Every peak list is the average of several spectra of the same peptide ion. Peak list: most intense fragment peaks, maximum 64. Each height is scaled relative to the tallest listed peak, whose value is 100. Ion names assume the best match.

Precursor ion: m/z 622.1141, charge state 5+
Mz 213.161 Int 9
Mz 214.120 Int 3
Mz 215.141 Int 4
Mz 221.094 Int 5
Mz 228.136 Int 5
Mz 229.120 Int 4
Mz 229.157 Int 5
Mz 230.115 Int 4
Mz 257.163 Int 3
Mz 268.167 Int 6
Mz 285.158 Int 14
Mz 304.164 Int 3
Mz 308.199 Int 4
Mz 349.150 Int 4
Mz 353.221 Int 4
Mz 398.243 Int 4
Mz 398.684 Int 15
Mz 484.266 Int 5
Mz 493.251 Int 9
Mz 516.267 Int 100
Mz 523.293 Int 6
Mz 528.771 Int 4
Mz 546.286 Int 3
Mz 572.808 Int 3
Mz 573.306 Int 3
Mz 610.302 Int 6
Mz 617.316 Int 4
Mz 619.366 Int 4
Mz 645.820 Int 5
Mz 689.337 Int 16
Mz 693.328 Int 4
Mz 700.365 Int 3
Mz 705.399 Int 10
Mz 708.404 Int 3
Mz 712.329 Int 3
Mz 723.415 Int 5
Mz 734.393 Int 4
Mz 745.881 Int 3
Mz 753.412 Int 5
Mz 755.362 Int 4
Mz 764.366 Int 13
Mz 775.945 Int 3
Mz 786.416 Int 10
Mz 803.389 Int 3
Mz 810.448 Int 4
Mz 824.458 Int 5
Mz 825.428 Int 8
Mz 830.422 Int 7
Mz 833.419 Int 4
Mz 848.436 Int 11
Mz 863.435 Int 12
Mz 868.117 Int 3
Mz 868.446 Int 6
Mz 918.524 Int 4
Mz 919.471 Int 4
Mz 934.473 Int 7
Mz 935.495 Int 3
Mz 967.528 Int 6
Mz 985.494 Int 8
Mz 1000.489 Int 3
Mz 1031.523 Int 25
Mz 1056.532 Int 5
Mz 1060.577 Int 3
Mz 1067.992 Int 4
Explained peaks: 619.37: y5, 734.39: y6 +D, 848.44: y7 +N, 985.49: y8 +H, 493.25: y8++, 1056.53: y9 +A, 528.77: y9++, 610.30: y10++ +Y, 645.82: y11++ +A, 689.34: y12++ +S, 745.88: y13++ +L, 1067.99: y18++, 712.33: y18+++, 830.42: y21+++ +IIK, 868.12: y22+++ +I, 221.09: b2 +GY, 257.16: y2-NH3, 285.16: internal GNL, 398.24: internal GNLI, 868.45: y22+++ isotope
Top hit: GYGNLIIIKHNDDYLSAYAHNDTMLVR - almost certain
Elemental formula: C138H212N38O42S
Monoisotopic mass: 3105.5342 Da
Matched intensity: 26%

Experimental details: The sample is from Escherichia coli. The technique used to fragment the peptides was HCD.